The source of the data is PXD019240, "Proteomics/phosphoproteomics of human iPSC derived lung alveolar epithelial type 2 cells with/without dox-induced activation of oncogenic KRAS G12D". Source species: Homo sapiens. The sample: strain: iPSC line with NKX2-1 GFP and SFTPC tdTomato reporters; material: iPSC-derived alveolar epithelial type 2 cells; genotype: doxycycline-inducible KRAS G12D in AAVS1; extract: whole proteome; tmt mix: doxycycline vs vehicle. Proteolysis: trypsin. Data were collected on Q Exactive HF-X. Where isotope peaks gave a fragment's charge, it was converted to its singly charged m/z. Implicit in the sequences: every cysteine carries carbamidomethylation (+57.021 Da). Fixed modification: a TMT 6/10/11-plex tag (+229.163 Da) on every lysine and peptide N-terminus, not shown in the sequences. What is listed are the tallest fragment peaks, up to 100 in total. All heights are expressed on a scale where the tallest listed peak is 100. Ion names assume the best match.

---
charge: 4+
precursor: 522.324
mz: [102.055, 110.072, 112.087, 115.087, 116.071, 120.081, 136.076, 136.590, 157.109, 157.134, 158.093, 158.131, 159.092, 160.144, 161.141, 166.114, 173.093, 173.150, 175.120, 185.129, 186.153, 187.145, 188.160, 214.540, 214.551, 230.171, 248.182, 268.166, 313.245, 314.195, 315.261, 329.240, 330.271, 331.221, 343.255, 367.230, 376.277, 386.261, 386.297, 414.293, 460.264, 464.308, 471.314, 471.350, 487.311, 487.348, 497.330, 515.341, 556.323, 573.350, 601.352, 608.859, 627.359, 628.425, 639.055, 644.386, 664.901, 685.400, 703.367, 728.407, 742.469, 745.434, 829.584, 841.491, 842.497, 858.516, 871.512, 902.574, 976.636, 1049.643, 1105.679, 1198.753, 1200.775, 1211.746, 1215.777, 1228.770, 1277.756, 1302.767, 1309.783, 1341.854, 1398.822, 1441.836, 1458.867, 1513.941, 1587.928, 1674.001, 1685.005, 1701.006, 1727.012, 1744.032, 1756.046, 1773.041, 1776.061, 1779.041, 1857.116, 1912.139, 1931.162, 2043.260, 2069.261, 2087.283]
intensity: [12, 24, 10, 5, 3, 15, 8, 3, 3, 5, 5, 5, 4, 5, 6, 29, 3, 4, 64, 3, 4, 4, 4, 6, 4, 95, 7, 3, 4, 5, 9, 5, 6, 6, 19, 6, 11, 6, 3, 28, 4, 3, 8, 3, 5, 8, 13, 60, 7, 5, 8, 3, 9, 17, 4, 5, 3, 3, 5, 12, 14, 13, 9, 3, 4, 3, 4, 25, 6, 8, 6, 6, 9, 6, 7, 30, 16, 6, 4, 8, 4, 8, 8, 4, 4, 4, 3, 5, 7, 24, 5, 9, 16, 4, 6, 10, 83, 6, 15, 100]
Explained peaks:
Imm-E: 102.055
Imm-R-NH3: 112.087
y1-H2O: 157.109
int(AL-CO): 157.134
y1-NH3: 158.093
y2++: 166.114
int(AT): 173.093
y1: 175.120
int(AL): 185.129
tag ion: 230.171
y2-NH3: 314.195
a1: 315.261
y2: 331.221
b1: 343.255
a2: 386.297
b2: 414.293
y3: 460.264
int(KL): 471.350
int(EK): 487.311
a3: 487.348
b3-H2O: 497.330
b3: 515.341
y4-NH3: 556.323
y4: 573.350
int(NEK): 601.352
y5-NH3: 627.359
b4: 628.425
y5: 644.386
y6-NH3: 728.407
b5: 742.469
y6: 745.434
y7-NH3: 841.491
y7: 858.516
b6: 871.512
y8-NH3: 1198.753
a7: 1200.775
b7-NH3: 1211.746
y8: 1215.777
b7: 1228.770
b8: 1341.854
y10-NH3: 1441.836
y10: 1458.867
b10: 1513.941
y13-NH3: 1727.012
y13: 1744.032
Suggested sequence: LATLNEKLTALERR
Confidence in the match: 0.99
Modifications: only the fixed ones
Chemical formula: C86[13C]8H166N24[15N]2O26
Explained intensity: 53%
Backbone bonds with an ion: 13 of 13
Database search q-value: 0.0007
Observed mass: 2085.267 Da
Stretches of unproven order: none